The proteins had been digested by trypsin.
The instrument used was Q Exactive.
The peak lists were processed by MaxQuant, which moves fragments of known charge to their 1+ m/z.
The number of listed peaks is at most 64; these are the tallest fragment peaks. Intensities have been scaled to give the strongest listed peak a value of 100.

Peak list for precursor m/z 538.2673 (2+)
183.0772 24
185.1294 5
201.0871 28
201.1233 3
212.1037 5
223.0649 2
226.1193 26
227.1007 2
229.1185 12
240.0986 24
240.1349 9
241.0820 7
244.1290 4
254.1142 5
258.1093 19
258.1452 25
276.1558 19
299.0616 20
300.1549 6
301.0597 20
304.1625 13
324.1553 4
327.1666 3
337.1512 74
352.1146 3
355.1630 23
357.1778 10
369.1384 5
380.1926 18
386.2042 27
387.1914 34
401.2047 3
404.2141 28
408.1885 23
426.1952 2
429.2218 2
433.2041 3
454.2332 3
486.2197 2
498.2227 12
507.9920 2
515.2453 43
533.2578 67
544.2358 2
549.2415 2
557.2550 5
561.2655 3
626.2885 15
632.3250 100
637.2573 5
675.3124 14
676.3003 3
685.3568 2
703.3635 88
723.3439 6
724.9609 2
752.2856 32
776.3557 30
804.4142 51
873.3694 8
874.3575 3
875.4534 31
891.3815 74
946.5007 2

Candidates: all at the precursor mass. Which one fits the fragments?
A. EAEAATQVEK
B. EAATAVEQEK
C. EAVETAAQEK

Chosen: B (EAATAVEQEK). b and y ions matched: 4 for A, 8 for B and 6 for C.

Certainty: high
Peak annotations: y(2) +EK = 276.16, y(3) +Q = 404.21, y(4) +E = 533.26, y(5) +V = 632.33, y(6) +A = 703.36, y(7) +T = 804.41, y(8) +A = 875.45, b(2) +EA = 201.09, y(2)-H2O = 258.15, y(3)-H2O = 386.20, y(3)-NH3 = 387.19, y(4)-H2O = 515.25, y(6)-H2O = 685.36, y(8)-H2O 2+ = 429.22, b(2)-H2O = 183.08, b(3)-H2O = 254.11, b(4)-H2O = 355.16, b(5)-H2O = 426.20, a(3) = 244.13, int(VE-CO) = 201.12, int(VE) = 229.12, int(EQ-H2O) = 240.10, int(EQ) = 258.11, int(AVE) = 300.15, int(VEQ) = 357.18, int(TAVE) = 401.20, int(VEQE) = 486.22